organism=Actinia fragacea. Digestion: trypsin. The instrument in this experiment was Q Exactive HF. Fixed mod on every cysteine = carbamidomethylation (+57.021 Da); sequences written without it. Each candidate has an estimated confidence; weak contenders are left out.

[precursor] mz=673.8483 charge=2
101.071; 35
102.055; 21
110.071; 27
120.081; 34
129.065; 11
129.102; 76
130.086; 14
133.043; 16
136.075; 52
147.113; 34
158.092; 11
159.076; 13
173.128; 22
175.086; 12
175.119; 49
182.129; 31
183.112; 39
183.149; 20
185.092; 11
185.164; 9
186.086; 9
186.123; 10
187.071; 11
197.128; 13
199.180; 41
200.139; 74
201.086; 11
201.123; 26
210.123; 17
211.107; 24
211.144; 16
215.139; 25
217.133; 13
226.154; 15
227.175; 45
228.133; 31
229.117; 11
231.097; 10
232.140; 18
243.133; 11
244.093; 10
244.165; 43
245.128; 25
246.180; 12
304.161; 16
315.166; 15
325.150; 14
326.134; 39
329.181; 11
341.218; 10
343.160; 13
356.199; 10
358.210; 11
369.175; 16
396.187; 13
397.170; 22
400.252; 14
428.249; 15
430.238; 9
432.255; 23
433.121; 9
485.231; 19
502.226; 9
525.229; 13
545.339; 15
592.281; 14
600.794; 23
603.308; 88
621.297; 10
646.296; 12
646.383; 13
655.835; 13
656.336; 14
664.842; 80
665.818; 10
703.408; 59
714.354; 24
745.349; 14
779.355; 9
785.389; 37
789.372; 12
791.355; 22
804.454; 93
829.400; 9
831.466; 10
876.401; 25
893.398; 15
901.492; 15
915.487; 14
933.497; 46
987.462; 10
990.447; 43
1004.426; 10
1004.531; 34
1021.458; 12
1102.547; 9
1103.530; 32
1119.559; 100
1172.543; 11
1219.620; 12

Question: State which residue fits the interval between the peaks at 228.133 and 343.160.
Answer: Spacing 115.027 -> aspartate (D), residue mass 115.027.

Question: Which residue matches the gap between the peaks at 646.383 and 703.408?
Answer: Spacing 57.025 -> glycine (G), residue mass 57.021.

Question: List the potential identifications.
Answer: QVDAETGTLSIGR
Probability: 99%
Could also be: none

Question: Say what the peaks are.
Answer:
ion	m/z
a1	101.071
imm. E	102.055
y1-NH3	158.092
y1	175.119
a2	200.139
b2-H2O	210.123
b2-NH3	211.107
b2	228.133
y2	232.140
a3	315.166
b3-H2O	325.150
b3-NH3	326.134
b3	343.160
b4-H2O	396.187
b4-NH3	397.170
y4	432.255
b5-H2O	525.229
y5	545.339
y6	646.383
precursor-H2O²⁺	664.842
y7	703.408
y8	804.454
y9-H2O	915.487
y9	933.497
y10	1004.531
y11	1119.559

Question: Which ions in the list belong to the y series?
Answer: y1, y2, y4, y5, y6, y7, y8, y9, y10 and y11.